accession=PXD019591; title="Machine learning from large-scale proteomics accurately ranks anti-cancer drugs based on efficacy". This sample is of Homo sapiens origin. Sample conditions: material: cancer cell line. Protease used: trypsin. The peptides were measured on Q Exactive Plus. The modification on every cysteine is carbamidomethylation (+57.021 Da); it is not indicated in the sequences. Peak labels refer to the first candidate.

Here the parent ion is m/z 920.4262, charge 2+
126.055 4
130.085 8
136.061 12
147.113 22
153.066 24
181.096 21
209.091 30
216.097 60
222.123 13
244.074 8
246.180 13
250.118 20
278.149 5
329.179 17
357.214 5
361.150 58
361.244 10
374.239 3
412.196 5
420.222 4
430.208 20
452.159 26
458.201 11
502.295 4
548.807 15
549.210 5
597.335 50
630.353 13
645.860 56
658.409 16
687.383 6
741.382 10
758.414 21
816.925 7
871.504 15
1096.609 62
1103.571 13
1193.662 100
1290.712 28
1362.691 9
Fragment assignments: 147.113 y(1) +K, 246.180 y(2) +V, 374.239 y(3) +Q, 502.295 y(4) +Q, 630.353 y(5) +Q, 758.414 y(6) +Q, 871.504 y(7) +L, 1096.609 y(9) +PQ, 548.807 y(9)++, 1193.662 y(10) +P, 597.335 y(10)++, 1290.712 y(11) +P, 645.860 y(11)++, 209.091 b(2) +(-17.03)-QP, 130.085 y(1)-NH3, 357.214 y(3)-NH3, 741.382 y(6)-NH3, 687.383 y(12)-H3PO4++, 452.159 b(4)-H3PO4, 549.210 b(5)-H3PO4, 181.096 a(2), 420.222 internal PPPQ
Top candidate: (-17.03)-QPCT(+79.97)PPPQLQQQQVK, very high, 99%
Elemental formula: C76H123N22O27PS; Explained intensity: 62%; Bond coverage: 11 of 14; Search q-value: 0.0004; Measured neutral mass: 1838.838 Da